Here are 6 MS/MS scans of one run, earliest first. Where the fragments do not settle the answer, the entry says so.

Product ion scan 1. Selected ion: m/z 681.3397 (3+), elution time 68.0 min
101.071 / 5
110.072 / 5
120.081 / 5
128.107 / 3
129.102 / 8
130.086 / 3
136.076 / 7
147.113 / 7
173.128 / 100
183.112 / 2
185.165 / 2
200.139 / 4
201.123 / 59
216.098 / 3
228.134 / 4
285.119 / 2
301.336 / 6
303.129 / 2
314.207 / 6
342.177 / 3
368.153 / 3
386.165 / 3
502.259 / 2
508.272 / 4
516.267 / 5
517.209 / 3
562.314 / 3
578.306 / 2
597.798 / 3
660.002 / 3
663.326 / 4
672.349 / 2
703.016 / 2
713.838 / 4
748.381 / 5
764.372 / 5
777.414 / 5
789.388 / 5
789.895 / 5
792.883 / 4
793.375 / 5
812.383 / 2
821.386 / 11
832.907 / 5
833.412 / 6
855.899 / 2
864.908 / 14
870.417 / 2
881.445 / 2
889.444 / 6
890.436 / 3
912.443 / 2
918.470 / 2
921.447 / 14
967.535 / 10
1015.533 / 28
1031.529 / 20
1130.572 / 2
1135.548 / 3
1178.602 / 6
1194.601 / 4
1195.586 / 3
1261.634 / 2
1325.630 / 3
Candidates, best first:
  TVLSGGTTMYP[Oxidation]GIADRMQK [fairly high]
  TVLSGGTTM[Oxidation]YPGIADRMQK [very low]
Localization is not certain.
Molecular formula: C86H144N24O29S2 | Neutral mass: 2040.997 Da | Residues the ladder does not order: T1-V2, G12-I13, A14-D15, R16-Q18
Identified fragments under the best match:
Q immonium: 101.071
y1-H2O: 129.102
y1-NH3: 130.086
Y immonium: 136.076
y1: 147.113
a2: 173.128
b2-H2O: 183.112
b2: 201.123
GGT internal: 216.098
SGGT internal: 303.129
b3: 314.207
y9^2: 516.267
y4: 562.314
y10^2: 597.798
y11^2: 663.326
y12^2: 713.838
y6: 748.381
y13^2: 764.372
y14^2: 792.883
y15-H2O^2: 812.383
y15^2: 821.386
y16-H2O^2: 855.899
y16^2: 864.908
y17-H2O^2: 912.443
y8: 918.470
y17^2: 921.447
y9: 1031.529
y10: 1194.601
y11: 1325.630

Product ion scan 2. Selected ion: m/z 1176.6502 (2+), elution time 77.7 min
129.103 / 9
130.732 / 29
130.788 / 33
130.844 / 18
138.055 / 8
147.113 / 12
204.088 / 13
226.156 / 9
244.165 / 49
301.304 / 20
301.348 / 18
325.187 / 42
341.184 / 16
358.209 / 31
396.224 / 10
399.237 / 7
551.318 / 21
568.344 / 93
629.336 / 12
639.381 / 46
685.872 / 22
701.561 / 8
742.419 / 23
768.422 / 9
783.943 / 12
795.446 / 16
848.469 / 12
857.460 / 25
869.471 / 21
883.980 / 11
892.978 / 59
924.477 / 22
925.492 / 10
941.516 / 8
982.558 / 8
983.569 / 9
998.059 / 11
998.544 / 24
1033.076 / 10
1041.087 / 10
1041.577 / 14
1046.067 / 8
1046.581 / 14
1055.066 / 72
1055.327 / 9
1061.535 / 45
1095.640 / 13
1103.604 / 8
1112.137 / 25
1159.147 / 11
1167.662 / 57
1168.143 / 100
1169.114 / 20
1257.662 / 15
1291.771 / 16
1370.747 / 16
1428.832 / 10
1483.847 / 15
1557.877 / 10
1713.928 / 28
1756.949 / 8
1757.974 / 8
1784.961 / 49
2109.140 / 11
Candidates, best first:
  ELRVAPEEHPVLLTEAPLNPK [high]
Molecular formula: C106H174N28O32 | Neutral mass: 2351.286 Da | Residues the ladder does not order: L2-R3, V4-E7, P10-V11
Identified fragments:
y1-H2O: 129.103
y1: 147.113
y2-H2O: 226.156
y2: 244.165
PLN internal: 325.187
y3-NH3: 341.184
y3: 358.209
APLN internal: 396.224
b3: 399.237
y5-NH3: 551.318
y5: 568.344
b11^2: 629.336
y6: 639.381
b12^2: 685.872
b13^2: 742.419
y7: 768.422
b14-H2O^2: 783.943
b7: 795.446
b15-H2O^2: 848.469
b15^2: 857.460
y8: 869.471
b16-H2O^2: 883.980
b16^2: 892.978
b8: 924.477
b17^2: 941.516
y9: 982.558
y9+i: 983.569
b18^2: 998.059
b19-H2O^2: 1046.067
y19-H2O^2: 1046.581
b19^2: 1055.066
b9: 1061.535
y10: 1095.640
b20^2: 1103.604
y20^2: 1112.137
prec-H2O^2: 1167.662
prec-NH3^2: 1168.143
b11: 1257.662
y12: 1291.771
b12: 1370.747
y13: 1428.832
b13: 1483.847
y14: 1557.877
b15: 1713.928
b16: 1784.961
b19: 2109.140

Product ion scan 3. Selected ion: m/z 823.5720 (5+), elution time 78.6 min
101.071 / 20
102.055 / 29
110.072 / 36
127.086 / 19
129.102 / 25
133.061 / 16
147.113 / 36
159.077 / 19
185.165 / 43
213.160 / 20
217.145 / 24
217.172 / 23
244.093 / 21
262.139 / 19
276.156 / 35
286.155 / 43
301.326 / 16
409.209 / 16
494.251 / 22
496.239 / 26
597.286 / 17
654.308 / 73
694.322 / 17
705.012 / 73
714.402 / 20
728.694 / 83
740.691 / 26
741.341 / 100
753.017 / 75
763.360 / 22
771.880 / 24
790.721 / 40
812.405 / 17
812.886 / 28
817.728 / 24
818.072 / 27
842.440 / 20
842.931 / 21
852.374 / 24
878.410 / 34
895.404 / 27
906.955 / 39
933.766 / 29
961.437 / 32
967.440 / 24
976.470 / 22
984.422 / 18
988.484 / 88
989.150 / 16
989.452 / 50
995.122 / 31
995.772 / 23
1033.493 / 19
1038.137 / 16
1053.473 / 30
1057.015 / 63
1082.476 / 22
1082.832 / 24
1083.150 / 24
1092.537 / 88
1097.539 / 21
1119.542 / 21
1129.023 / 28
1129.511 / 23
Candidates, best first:
  TGTLTQNRMTVAHMWFDN[Deamidated]QIHEADTTEDQSGTSFDK [low]
  TGTLTQNRMTVAHMWFDNQIHEADTTEDQSGTSFDK via the M+1 peak [very low]
  TGTLTQNR[Deamidated]MTVAHMWFDNQIHEADTTEDQSGTSFDK [very low]
Neutral mass: 4112.824 Da
Identified fragments under the best match:
Q immonium: 101.071
E immonium: 102.055
H immonium: 110.072
y1-H2O: 129.102
y1: 147.113
b2: 159.077
y2: 262.139
y3: 409.209
y4: 496.239
y5: 597.286
y6: 654.308
y7: 741.341
b14-NH3^2: 763.360
b14^2: 771.880
y8-NH3: 852.374
b23^3: 895.404
b24^3: 933.766
b25^3: 967.440
y9: 984.422
b18^2: 1053.473
b28^3: 1082.476

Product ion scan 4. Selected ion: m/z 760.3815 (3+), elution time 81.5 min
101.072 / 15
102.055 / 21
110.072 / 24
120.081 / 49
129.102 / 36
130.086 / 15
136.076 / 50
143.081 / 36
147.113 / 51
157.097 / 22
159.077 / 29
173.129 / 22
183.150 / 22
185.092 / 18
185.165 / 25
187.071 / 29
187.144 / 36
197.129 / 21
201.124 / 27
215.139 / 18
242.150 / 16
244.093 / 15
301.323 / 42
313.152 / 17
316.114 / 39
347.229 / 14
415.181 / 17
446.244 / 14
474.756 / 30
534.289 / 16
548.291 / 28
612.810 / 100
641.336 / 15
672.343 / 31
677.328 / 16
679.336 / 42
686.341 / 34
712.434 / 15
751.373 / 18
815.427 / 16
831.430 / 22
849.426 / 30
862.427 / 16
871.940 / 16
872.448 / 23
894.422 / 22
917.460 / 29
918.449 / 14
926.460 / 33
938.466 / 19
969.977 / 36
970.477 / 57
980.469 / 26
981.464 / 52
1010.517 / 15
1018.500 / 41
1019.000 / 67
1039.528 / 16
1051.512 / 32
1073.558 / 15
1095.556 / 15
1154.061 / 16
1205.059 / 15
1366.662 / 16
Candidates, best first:
  LSELLRYYTSASGDEM[Oxidation]VSLK via the M+1 peak [fairly high]
Molecular formula: C99H160N24O35S | Neutral mass: 2278.123 Da (M+1 peak) | Residues the ladder does not order: L1-S2, E3-L4, L5-R6, Y7-A11, G13-V17, S18-L19
Identified fragments:
E immonium: 102.055
y1-H2O: 129.102
y1-NH3: 130.086
Y immonium: 136.076
y1: 147.113
a2: 173.129
b2: 201.124
y4-NH3^2: 215.139
y3: 347.229
b6: 712.434
y8: 894.422
y9-CH4SO: 917.460
y16^2: 918.449
y9: 981.464
y18^2: 1039.528

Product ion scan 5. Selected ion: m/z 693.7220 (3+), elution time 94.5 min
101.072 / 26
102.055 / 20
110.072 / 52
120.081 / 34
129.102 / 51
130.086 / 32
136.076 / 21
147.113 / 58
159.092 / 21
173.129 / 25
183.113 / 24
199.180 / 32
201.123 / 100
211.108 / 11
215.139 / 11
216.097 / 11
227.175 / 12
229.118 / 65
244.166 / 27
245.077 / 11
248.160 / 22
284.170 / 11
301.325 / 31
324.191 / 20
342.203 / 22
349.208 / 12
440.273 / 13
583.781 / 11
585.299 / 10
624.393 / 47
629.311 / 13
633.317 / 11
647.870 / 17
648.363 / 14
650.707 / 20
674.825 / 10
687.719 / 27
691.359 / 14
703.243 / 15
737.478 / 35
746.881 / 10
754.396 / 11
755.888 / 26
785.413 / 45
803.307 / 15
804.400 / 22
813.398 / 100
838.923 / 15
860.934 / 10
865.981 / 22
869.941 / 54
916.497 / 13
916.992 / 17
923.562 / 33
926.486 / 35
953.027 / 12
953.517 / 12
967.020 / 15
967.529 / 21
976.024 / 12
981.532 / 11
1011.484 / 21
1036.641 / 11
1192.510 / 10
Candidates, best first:
  ERGITIDISLWK[Trimethyl]FETTK [very low]
Neutral mass: 2078.144 Da
Identified fragments:
a1: 102.055
F immonium: 120.081
y1-H2O: 129.102
y1-NH3: 130.086
y1: 147.113
W immonium: 159.092
y2: 248.160
IDI internal: 342.203
y3: 349.208
y10^2: 647.870
y16^3: 650.707
prec-H2O^3: 687.719
b7: 785.413
b14^2: 865.981
b15^2: 916.497
b15^2+i: 916.992
b16^2: 967.020
b9-H2O: 967.529
y7: 981.532

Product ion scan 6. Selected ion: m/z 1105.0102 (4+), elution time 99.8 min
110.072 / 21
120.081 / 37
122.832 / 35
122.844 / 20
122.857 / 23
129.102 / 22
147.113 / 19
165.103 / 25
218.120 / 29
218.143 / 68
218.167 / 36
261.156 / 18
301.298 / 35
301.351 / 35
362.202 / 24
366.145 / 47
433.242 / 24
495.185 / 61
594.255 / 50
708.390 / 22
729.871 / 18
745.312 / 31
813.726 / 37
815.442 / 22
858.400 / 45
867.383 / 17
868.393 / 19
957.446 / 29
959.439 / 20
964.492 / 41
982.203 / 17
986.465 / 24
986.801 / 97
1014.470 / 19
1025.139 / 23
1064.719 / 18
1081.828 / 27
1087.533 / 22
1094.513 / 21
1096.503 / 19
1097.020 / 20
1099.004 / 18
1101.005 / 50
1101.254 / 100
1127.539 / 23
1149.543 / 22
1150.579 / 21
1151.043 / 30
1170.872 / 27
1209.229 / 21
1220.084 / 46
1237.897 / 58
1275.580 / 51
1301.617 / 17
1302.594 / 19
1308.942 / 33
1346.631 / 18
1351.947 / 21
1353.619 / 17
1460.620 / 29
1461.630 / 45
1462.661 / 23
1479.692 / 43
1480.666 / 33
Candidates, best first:
  FW[Dioxidation]EVISDEHGIDPTGTYHGDSDLQLDRISVYYNEATGGK [low]
Neutral mass: 4416.012 Da
Identified fragments:
H immonium: 110.072
F immonium: 120.081
y1-H2O: 129.102
y1: 147.113
y3: 261.156
y4: 362.202
b2: 366.145
y5: 433.242
b3: 495.185
b4: 594.255
y27^3: 986.465
y21^2: 1151.043
y12: 1301.617
b12: 1460.620
b12+i: 1461.630
b26^2: 1480.666

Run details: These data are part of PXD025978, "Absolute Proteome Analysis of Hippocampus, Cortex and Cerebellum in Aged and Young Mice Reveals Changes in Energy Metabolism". The sample was taken from Mus musculus. Brain regions lysed in SDS; MED FASP digestion with LysC then trypsin without cysteine alkylation; LC-MS/MS on Q Exactive HF; MaxQuant analysis with total protein approach quantification. Experimental condition: strain: C57BL/10J; extract: SDS lysate, MED FASP LysC and trypsin digest. The peptides come from proteins digested with trypsin. These are HCD spectra acquired on Q Exactive HF.